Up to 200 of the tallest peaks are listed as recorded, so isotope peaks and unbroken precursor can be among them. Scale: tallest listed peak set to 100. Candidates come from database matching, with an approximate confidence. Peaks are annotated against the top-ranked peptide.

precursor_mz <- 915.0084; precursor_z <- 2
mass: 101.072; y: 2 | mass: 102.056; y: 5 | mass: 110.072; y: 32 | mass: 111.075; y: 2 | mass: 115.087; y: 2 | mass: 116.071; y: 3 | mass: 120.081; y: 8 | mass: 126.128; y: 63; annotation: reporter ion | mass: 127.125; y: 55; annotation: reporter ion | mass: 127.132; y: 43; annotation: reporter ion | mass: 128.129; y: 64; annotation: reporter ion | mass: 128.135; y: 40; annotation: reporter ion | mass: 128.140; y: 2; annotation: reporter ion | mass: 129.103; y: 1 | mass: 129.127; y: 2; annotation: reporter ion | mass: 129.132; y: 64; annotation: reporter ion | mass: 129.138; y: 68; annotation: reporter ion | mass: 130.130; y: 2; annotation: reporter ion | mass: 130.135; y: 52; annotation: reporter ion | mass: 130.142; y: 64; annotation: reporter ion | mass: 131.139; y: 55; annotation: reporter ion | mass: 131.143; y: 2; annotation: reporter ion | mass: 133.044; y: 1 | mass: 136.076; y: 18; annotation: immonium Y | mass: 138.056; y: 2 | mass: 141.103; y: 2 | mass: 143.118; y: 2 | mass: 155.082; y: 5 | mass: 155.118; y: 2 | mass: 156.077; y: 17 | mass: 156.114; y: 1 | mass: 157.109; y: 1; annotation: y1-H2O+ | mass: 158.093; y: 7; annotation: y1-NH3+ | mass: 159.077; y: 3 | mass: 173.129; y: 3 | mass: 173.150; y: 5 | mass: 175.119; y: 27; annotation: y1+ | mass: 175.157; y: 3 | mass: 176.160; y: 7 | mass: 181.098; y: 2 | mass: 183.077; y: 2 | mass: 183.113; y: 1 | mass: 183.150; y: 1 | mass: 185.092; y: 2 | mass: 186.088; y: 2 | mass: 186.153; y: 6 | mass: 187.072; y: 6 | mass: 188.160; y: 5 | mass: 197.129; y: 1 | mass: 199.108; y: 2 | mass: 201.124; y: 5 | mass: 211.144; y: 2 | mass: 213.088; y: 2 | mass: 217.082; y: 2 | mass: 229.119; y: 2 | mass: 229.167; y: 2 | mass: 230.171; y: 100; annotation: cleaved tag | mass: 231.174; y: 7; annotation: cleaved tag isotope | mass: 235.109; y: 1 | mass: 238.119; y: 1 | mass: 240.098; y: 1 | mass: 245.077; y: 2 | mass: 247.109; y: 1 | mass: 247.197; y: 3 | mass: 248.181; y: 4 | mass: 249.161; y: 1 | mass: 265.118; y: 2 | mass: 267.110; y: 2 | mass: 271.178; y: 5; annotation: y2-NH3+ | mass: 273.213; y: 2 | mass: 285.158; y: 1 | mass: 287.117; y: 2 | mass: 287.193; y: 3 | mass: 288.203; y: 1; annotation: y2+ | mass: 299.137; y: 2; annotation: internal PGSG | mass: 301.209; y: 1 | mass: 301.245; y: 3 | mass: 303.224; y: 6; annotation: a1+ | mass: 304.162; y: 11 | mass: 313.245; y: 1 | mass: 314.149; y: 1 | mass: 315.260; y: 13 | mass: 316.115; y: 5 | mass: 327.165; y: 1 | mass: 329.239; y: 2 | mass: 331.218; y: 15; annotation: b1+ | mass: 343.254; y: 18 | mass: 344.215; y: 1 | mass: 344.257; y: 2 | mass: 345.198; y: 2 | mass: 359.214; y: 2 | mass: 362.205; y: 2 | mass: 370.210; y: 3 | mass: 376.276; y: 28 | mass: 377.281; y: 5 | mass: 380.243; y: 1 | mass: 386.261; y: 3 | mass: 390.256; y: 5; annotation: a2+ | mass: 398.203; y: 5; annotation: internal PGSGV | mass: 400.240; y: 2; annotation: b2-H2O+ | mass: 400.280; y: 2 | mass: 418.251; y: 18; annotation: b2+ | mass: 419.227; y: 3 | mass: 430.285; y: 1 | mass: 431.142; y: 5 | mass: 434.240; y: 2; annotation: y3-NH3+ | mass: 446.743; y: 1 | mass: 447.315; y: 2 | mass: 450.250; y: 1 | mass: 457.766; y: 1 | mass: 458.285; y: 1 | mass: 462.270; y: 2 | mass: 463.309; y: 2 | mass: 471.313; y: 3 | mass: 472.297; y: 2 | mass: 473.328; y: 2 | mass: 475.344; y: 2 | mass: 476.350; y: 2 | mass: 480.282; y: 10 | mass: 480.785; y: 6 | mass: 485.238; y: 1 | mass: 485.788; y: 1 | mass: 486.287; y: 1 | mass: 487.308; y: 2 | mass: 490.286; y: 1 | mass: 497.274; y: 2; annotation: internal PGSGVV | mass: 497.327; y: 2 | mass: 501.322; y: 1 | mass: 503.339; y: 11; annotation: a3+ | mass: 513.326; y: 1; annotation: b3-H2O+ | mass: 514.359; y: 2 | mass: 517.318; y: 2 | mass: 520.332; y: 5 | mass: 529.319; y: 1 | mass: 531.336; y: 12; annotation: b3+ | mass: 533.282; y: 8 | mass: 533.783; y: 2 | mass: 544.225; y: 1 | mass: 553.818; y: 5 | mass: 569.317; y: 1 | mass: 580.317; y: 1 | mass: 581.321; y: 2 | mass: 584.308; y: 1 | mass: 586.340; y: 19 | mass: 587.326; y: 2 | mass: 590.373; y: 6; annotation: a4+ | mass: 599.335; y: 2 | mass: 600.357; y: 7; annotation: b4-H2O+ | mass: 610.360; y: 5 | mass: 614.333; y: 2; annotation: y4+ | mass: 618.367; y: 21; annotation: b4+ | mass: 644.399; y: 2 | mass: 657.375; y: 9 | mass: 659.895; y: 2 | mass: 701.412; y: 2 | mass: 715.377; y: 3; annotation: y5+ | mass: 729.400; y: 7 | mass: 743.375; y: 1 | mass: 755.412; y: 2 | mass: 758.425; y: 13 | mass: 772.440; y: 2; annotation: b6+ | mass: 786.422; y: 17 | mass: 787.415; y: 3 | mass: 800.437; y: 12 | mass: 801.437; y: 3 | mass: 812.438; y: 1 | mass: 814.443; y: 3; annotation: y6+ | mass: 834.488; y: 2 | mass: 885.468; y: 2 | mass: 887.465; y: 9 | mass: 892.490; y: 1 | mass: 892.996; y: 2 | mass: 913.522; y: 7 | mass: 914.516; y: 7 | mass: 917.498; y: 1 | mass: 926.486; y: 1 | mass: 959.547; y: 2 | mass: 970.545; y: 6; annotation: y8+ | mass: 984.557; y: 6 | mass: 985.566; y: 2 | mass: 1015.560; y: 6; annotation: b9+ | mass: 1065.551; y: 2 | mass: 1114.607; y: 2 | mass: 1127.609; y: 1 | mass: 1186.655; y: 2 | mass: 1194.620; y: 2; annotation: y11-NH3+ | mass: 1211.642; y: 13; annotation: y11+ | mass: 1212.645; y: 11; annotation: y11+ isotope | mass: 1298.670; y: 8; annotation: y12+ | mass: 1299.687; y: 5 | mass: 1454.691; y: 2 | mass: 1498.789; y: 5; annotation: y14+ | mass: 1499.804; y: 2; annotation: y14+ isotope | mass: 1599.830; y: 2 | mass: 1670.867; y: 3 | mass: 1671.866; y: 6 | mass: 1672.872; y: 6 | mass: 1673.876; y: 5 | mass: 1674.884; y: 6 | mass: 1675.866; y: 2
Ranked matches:
1. (+229.16)-TSLSPGSGVVTYYLR	near certain, 99%
Formula: C80[13C]4H134N19[15N]O25
Theoretical neutral mass: 1827.9934 Da
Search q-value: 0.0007
Organism: Mus musculus
Observed mass: 1828.002 Da

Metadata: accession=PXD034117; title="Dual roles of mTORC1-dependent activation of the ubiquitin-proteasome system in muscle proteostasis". The sample originates from Mus musculus. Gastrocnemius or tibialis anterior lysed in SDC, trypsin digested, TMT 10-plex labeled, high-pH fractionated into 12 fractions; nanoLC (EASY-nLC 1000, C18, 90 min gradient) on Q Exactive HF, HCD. Experimental condition: material: skeletal muscle. The proteins had been digested by trypsin. Instrument of acquisition: Q Exactive HF.